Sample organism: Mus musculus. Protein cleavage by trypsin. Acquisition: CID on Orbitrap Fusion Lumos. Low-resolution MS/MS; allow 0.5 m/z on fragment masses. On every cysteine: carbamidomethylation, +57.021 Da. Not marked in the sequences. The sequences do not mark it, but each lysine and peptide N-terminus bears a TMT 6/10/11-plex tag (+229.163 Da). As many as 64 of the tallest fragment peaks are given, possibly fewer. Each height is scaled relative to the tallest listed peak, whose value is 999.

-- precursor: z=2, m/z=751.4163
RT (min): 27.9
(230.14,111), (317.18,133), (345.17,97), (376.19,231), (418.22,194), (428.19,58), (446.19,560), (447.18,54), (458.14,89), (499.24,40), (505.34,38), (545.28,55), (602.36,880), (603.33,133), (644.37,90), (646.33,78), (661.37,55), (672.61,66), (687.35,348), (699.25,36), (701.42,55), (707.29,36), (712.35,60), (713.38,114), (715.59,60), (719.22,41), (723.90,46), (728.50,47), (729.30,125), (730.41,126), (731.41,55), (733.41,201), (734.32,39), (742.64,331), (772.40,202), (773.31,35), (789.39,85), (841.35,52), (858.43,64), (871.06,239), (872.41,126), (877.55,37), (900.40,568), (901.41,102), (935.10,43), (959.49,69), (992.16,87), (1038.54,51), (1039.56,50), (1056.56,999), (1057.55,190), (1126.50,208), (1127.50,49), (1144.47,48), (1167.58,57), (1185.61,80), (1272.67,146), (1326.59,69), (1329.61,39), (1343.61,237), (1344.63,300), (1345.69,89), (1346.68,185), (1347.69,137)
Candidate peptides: {"SEPTQQPEK": "very strong, 99%"}
PTMs: only the fixed ones | Mass error: -0.6 ppm | Bonds covered: 8 of 8 | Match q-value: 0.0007 | Protein match: Atlastin-1 (Atl1, Q8BH66) | Protein positions: 547-555 | Order taken from the database: none
Matched peaks:
b1: 317.18
y1: 376.19
a2: 418.22
b2-H2O: 428.19
b2: 446.19
b2 isotope: 447.18
y2: 505.34
y3: 602.36
y3 isotope: 603.33
b4: 644.37
y4-H2O: 712.35
y4-NH3: 713.38
y4: 730.41
y4 isotope: 731.41
prec-H2O^2: 742.64
b5: 772.40
b5 isotope: 773.31
y5-NH3: 841.35
y5: 858.43
a6: 872.41
b6: 900.40
b6 isotope: 901.41
y6: 959.49
y7-H2O: 1038.54
y7: 1056.56
y7 isotope: 1057.55
b8: 1126.50
b8 isotope: 1127.50
y8-H2O: 1167.58
y8: 1185.61